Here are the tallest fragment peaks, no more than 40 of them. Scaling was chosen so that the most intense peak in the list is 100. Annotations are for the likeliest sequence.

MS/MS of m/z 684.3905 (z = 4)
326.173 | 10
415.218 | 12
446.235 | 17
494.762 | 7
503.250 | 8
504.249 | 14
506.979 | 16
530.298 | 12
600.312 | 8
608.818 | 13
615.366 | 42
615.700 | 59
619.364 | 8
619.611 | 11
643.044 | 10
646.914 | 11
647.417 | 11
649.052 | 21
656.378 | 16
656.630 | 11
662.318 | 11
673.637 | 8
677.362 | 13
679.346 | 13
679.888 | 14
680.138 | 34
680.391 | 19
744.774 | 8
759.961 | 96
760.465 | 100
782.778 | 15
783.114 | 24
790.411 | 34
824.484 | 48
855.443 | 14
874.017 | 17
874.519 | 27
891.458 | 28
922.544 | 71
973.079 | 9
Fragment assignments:
326.173,internal-PVE
446.235,b8²⁺
494.762,b9²⁺
504.249,b4
506.979,y13³⁺
600.312,b11-NH3²⁺
608.818,b11²⁺
615.366,y16³⁺
615.700,y16³⁺ isotope
619.364,y22⁴⁺
619.611,y22⁴⁺ isotope
646.914,y11²⁺
647.417,y11²⁺ isotope
649.052,y17³⁺
662.318,b6
679.888,parent-H2O⁴⁺
680.138,parent-NH3⁴⁺
680.391,parent-NH3⁴⁺ isotope
759.961,y13²⁺
760.465,y13²⁺ isotope
782.778,y21³⁺
783.114,y21³⁺ isotope
790.411,b7
824.484,y14²⁺
874.017,y15²⁺
874.519,y15²⁺ isotope
891.458,b8
922.544,y16²⁺
973.079,y17²⁺
Peptide: (+42.01)-AFKDTGKTPVEPEVAIHRIRITLT
Probability correct: 90%
Monoisotopic mass: 2733.5177 Da | Mass error: +5.5 ppm | Bonds covered: 10 of 23 | Organism: Mus musculus | Residues whose order the peaks leave open: A1-F2, T5-G6, P12-E13, V14-T24

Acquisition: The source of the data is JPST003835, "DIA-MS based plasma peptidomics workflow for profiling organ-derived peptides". Organism: Mus musculus. Endogenous peptide extraction from mouse plasma (6 µL equivalent) and organs (400 µg equivalent); timsTOF HT LC-MS with DDA and DIA acquisition; some liver DDA runs compare precursor charge ranges 1-5 and 2-5. Conditions of this sample: material: liver; extract: endogenous peptide extract. These peptides were analyzed without prior protease digestion. Mass spectrometer: timsTOF HT.